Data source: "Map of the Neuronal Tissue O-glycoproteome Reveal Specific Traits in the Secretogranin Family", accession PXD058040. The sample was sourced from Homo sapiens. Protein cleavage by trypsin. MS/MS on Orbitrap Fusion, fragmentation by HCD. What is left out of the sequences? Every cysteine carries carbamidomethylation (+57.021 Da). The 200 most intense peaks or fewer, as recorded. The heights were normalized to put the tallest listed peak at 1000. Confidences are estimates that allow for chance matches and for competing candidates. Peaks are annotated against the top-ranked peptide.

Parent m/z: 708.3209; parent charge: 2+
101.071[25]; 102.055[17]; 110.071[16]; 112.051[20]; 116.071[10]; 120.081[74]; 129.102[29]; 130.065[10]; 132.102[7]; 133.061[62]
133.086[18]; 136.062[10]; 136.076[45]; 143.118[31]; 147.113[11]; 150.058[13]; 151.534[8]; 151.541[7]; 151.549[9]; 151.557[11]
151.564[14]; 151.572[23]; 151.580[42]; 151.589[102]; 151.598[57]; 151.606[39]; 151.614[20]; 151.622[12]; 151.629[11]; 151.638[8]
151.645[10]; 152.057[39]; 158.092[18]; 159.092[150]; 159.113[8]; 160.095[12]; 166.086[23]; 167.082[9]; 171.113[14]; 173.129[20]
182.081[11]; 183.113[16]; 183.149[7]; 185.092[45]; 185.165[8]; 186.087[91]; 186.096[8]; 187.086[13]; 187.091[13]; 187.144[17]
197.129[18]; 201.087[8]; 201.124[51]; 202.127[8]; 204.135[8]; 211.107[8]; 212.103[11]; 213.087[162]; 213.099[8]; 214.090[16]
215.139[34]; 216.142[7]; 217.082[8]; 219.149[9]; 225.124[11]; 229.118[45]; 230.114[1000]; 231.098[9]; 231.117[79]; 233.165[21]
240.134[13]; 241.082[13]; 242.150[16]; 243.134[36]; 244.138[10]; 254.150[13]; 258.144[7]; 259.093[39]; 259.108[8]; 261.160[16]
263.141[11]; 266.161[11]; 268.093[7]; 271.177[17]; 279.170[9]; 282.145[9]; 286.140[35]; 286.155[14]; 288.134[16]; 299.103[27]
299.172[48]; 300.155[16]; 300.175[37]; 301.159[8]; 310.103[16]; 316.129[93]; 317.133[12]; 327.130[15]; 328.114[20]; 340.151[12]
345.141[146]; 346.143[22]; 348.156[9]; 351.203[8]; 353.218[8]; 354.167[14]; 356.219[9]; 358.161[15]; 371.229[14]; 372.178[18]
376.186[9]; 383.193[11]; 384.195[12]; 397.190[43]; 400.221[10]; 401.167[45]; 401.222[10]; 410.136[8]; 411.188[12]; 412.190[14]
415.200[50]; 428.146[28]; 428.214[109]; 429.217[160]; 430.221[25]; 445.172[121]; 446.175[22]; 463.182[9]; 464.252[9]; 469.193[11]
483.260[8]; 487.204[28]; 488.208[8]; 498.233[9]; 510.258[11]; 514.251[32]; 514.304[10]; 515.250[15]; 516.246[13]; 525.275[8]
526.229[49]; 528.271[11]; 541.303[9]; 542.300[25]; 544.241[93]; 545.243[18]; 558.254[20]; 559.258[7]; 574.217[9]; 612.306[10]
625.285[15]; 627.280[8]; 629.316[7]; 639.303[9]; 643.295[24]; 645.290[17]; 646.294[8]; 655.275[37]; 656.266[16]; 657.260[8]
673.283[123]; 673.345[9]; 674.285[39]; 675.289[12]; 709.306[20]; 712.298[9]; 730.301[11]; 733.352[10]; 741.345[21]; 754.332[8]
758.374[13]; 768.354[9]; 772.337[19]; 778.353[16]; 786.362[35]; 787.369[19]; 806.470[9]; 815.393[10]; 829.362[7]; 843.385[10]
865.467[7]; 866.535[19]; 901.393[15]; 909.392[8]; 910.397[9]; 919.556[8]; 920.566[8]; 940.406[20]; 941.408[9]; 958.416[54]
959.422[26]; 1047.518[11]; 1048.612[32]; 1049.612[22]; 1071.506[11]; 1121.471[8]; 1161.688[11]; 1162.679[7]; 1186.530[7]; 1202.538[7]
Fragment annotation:
- 133.061: y1 +N
- 230.114: y2 +P
- 345.141: y3 +D
- 229.118: b2 +EV
- 415.200: b3 +W
- 544.241: b4 +E
- 673.283: b5 +E
- 786.362: b6 +L
- 901.393: b7 +D
- 958.416: b8 +G
- 1071.506: b9 +L
- 1186.530: b10 +D
- 212.103: y2-H2O
- 213.087: y2-NH3
- 327.130: y3-H2O
- 328.114: y3-NH3
- 211.107: b2-H2O
- 397.190: b3-H2O
- 526.229: b4-H2O
- 655.275: b5-H2O
- 768.354: b6-H2O
- 940.406: b8-H2O
- 102.055: a1
- 201.124: a2
- 516.246: a4
- 645.290: a5
- 758.374: a6
- 143.118: internal GL-CO
- 171.113: internal GL
- 215.139: internal EL-CO
- 225.124: internal EL-H2O
- 231.098: internal EE-CO
- 241.082: internal EE-H2O
- 243.134: internal EL
- 259.093: internal EE
- 286.140: internal LDG
- 286.155: internal VW
- 288.134: internal WE-CO
- 316.129: internal WE
- 340.151: internal ELD-H2O
- 354.167: internal EEL-H2O
- 358.161: internal ELD
- 372.178: internal EEL
- 383.193: internal GLDP
- 401.167: internal DGLD
- 445.172: internal WEE
- 487.204: internal EELD
- 558.254: internal WEEL
- 159.092: immonium W
- 160.095: immonium W isotope
- 202.127: a2 isotope
- 214.090: y2-NH3 isotope
- 216.142: internal EL-CO isotope
- 231.117: y2 isotope
- 244.138: internal EL isotope
- 317.133: internal WE isotope
- 346.143: y3 isotope
- 446.175: internal WEE isotope
- 488.208: internal EELD isotope
- 545.243: b4 isotope
- 559.258: internal WEEL isotope
- 646.294: a5 isotope
- 674.285: b5 isotope
- 675.289: b5 2nd isotope
- 787.369: b6 isotope
- 941.408: b8-H2O isotope
- 959.422: b8 isotope
Plausible peptides:
#1 EVWEELDGLDPN (very strong, 99%)
PTMs: none; Formula: C62H90N14O24; Calculated monoisotopic mass: 1414.6252 Da; Error: +1.4 ppm; Matched intensity: 57%; From protein: Nucleobindin-1 (NUCB1, Q02818); Position in protein: 230-241; Species: Homo sapiens; Residues the ladder does not order: E1-V2